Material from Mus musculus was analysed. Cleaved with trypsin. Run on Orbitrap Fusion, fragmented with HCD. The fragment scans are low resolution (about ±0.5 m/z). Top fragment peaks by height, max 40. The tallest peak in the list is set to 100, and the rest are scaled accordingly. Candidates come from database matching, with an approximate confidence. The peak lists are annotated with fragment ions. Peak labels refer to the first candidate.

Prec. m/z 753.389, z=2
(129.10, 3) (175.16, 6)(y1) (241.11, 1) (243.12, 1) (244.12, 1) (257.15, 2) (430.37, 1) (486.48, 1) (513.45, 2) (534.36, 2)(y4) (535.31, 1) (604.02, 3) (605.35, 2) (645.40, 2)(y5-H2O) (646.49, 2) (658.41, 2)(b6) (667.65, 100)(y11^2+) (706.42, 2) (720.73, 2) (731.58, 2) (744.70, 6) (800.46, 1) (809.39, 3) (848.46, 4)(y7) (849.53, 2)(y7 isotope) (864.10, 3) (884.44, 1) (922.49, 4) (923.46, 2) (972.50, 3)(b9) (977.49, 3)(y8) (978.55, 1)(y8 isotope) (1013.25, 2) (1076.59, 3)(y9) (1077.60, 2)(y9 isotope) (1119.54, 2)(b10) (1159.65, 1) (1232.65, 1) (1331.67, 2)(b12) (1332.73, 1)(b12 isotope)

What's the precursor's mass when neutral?
A neutral mass of 1504.763 Da follows from (m/z − 1.00728) × 2.

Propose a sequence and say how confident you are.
{"GDTRVEGQEFIVR": "very high, 99%"}

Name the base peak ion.
m/z 667.65 is y11^2+: the last 11 residues (TRVEGQEFIVR), charge 2+.

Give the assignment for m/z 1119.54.
m/z 1119.54 is assigned as b10, that is, the first 10 residues (GDTRVEGQEF), charge 1+.

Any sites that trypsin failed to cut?
Yes, 1: after R4.

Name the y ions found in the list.
y1, y4, y7, y8, y9 and y11.